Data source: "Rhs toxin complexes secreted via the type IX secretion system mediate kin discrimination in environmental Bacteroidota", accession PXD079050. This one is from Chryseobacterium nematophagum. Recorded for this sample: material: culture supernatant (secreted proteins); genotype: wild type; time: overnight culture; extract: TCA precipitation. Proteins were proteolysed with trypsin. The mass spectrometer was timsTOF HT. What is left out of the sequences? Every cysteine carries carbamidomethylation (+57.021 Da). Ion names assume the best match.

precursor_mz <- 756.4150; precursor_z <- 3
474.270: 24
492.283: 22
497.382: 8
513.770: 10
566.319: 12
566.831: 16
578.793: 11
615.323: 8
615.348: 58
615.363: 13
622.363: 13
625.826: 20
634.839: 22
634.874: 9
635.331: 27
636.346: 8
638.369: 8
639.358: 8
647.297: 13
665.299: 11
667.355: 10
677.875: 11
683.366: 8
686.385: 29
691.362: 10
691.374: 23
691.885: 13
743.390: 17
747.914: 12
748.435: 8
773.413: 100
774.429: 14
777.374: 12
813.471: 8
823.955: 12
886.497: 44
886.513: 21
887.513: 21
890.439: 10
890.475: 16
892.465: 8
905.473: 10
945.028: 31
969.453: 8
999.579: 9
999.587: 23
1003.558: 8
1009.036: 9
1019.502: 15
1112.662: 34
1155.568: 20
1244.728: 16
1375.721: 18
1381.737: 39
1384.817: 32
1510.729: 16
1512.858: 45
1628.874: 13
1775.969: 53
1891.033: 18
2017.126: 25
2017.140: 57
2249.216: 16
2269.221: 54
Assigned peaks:
y6 615.348
y7 686.385
y8 773.413
y9 886.497
y10 999.587
y11 1112.662
y14 1384.817
y16 1628.874
y17 1775.969
y18++ 945.028
y19 2017.126
b4 492.283
b5 639.358
b10 1155.568
b11++ 634.839
b12 1381.737
b12++ 691.374
b13++ 747.914
y15-H2O++ 748.435
b4-H2O 474.270
b11-H2O++ 625.826
Proposed sequence: SYKIFDESGKLILSAPLGSNK
Confidence: firm
Could also be: nothing close
PTMs: none; Theoretical neutral mass: 2266.2209 Da; Precursor error: +1.0 ppm; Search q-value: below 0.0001; Order not shown by the fragments: S1-Y2, D6-E7, S8-K10, P16-K21